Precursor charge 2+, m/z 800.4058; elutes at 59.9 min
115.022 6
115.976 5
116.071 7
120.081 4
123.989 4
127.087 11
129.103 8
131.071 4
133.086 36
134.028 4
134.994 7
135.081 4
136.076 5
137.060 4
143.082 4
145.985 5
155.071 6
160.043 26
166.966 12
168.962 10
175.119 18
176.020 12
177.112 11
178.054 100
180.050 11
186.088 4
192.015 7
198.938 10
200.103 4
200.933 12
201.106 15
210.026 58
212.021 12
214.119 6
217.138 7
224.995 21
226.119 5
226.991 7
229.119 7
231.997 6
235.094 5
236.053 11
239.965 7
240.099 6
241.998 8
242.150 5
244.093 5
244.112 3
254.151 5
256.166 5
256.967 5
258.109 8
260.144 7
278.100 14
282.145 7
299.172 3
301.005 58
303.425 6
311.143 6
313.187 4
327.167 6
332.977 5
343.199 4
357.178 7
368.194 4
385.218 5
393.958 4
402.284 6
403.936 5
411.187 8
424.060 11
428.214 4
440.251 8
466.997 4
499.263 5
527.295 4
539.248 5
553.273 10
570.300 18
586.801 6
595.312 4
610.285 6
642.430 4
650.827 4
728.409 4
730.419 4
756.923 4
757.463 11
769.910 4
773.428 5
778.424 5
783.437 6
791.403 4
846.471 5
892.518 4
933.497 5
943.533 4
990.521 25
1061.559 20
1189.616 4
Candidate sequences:
1. (-17.03)-QAVEQAGSTEVDKVR [high]
Mods: cyclisation to pyroglutamate on the N-terminus
Elemental formula: C66H110N20O26
Theoretical neutral mass: 1598.7900 Da
Explained intensity: 14%
Cleavages seen: 8 of 14
Protein: Urea ABC transporter, urea binding protein UrtA (urtA, A0A0S4KYR4)
Protein's organism: Candidatus Nitrospira
Precursor neutral mass: 1598.797 Da
Ions assigned:
175.119	y1 +R
402.284	y3 +KV
846.471	y7
933.497	y8 +S
990.521	y9 +G
1061.559	y10 +A
1189.616	y11 +Q
595.312	y11++
282.145	b3 +(-17.03)-QAV
411.187	b4 +E
539.248	b5 +Q
610.285	b6 +A
586.801	y11-NH3++
650.827	y12-H2O++
254.151	a3
791.403	parent-H2O++

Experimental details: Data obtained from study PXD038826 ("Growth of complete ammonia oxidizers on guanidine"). Sample from Candidatus Nitrospira inopinata. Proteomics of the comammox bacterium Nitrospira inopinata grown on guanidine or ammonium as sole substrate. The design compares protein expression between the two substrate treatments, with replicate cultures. Digestion of the proteins employed trypsin. Recorded with HCD fragmentation (instrument: Q Exactive HF).